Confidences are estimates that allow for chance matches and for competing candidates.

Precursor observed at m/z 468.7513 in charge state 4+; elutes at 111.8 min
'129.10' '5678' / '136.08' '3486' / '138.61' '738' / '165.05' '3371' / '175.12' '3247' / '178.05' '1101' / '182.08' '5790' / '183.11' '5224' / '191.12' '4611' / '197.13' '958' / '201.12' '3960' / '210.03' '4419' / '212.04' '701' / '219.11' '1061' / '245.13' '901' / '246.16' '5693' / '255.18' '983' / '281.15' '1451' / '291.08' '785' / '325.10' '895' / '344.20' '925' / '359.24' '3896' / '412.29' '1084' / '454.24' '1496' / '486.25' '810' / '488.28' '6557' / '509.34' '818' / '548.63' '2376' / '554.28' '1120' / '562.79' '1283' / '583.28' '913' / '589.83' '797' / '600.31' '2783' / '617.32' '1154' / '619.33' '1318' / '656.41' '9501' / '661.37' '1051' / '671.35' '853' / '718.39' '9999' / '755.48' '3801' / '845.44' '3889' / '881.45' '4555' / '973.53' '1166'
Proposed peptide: EVSREQAVKDLEEIAR
Posterior probability: 99%
Competing matches: none in contention
Mods: none | Elemental formula: C78H134N24O29 | Theoretical neutral mass: 1870.9749 Da | Error: +0.7 ppm | Intensity explained: 36% | Bond coverage: 8 of 15 | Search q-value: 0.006 | Protein match: At4g33625 (At4g33625, Q8GXK1) | Residues: 166-181 | Order taken from the database: E1-V2, S3-V8, D10-L11
Explained peaks: 488.28 y4+; 246.16 y2+; 881.45 b8-H2O+; 201.12 a2+; 359.24 y3+; 845.44 y7+; 175.12 y1+; 548.63 y14+++; 454.24 b4-H2O+; 619.33 b11-H2O++; 562.79 b10-H2O++; 973.53 y8+; 617.32 y5+; 583.28 b5-H2O+; 486.25 internal KDLE

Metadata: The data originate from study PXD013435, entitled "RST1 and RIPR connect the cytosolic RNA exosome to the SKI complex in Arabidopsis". Sample source (organism): Arabidopsis thaliana. Flower buds lysed in Tris/NaCl/Triton buffer; anti-GFP (or anti-HA control) magnetic microbead IP on MACS columns; on-bead elution, trypsin digestion; nanoLC-MS/MS on EASY-nLC 1000 with Q Exactive Plus. The sample: strain: Col-0; material: flower buds. The proteins were cleaved with trypsin.